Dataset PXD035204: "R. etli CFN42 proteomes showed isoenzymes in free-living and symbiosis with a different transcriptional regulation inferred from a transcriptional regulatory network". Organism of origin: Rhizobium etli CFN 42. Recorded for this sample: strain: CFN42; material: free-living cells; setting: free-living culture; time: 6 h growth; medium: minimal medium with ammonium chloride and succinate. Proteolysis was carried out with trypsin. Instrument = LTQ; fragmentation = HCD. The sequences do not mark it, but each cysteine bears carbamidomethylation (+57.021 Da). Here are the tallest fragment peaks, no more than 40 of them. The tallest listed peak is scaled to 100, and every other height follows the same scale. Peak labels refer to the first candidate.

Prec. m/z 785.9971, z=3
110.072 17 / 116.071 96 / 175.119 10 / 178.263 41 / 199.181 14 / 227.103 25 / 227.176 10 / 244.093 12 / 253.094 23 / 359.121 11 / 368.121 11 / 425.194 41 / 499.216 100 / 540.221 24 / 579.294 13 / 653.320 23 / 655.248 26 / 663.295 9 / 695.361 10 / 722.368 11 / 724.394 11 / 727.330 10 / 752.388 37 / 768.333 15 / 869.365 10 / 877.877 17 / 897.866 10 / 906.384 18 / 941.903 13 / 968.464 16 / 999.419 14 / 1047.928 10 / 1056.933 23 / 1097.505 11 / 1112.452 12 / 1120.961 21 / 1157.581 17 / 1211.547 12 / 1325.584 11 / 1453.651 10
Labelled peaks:
ion	m/z
y1	116.071
b5	653.320
b6	752.388
b8	968.464
b9	1097.505
b10	1211.547
b11	1325.584
b11²⁺	663.295
b12	1453.651
b12²⁺	727.330
b15²⁺	877.877
b16²⁺	906.384
b17²⁺	941.903
b18²⁺	999.419
b19²⁺	1056.933
b20²⁺	1120.961
y2-NH3	227.103
b15-NH3²⁺	869.365
b16-NH3²⁺	897.866
b19-H2O²⁺	1047.928
b20-NH3²⁺	1112.452
a6	724.394
EN internal	244.093
DDQ internal	359.121
H immonium	110.072
Matches:
#1 HRDMIVSEENNQGEDGADDQP, 99%
Elemental formula: C92H142N30O41S
Calculated monoisotopic mass: 2354.9669 Da
Error: +1.1 ppm
Explained intensity: 56%
Backbone bonds with an ion: 13 of 20
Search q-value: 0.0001
Protein: GTPase Obg (obg, Q2K2X6)